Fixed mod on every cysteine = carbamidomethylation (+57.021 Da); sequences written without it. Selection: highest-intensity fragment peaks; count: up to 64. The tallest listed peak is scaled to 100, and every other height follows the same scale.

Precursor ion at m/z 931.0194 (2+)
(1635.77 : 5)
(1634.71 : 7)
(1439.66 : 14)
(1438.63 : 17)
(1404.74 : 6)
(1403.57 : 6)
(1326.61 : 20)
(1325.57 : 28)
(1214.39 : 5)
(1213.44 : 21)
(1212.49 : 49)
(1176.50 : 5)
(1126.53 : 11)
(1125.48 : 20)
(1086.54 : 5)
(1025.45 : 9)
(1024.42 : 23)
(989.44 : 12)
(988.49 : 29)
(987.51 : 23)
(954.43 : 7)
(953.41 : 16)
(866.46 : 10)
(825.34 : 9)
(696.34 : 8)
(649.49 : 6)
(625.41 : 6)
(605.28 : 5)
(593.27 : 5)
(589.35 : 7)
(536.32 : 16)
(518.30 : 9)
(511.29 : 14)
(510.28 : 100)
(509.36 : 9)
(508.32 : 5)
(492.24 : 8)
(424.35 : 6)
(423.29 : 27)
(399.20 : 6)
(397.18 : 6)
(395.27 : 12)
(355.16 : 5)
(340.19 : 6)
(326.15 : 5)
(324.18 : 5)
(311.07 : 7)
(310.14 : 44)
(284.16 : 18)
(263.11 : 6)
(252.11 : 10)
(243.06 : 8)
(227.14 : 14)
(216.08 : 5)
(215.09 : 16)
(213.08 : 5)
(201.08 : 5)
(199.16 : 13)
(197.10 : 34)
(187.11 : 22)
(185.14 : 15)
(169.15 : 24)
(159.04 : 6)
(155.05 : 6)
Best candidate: LLPVLLSTAQEADPEVR(+10) 99%
Chemical formula: C76[13C]6H139N17[15N]4O27
Theoretical neutral mass: 1860.0232 Da
Intensity explained: 60%
Protein match: Importin-4 (IPO4, Q8TEX9)
Protein's organism: Homo sapiens
Fragment annotation:
| m/z | ion |
|---|---|
| 185.14 | y1+ |
| 284.16 | y2+ |
| 510.28 | y4+ |
| 625.41 | y5+ |
| 696.34 | y6+ |
| 825.34 | y7+ |
| 953.41 | y8+ |
| 1024.42 | y9+ |
| 1125.48 | y10+ |
| 1212.49 | y11+ |
| 1325.57 | y12+ |
| 1438.63 | y13+ |
| 1634.71 | y15+ |
| 227.14 | b2+ |
| 324.18 | b3+ |
| 423.29 | b4+ |
| 536.32 | b5+ |
| 649.49 | b6+ |
| 492.24 | y4-H2O+ |
| 518.30 | b5-H2O+ |
| 199.16 | a2+ |
| 395.27 | a4+ |
| 508.32 | a5+ |
| 424.35 | b4+ 13C |
| 511.29 | y4+ 13C |
| 954.43 | y8+ 13C |
| 1025.45 | y9+ 13C |
| 1126.53 | y10+ 13C |
| 1213.44 | y11+ 13C |
| 1326.61 | y12+ 13C |
| 1439.66 | y13+ 13C |
| 1635.77 | y15+ 13C |

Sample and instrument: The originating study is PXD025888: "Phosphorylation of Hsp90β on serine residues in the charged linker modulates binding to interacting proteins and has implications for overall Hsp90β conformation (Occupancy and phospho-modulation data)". The origin of the sample is Homo sapiens. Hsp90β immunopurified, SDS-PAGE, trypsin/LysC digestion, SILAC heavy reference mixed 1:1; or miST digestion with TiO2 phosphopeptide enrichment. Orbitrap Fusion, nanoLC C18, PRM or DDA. Tandem mass spectra were obtained on Orbitrap Fusion. Low-resolution MS/MS; allow 0.5 m/z on fragment masses.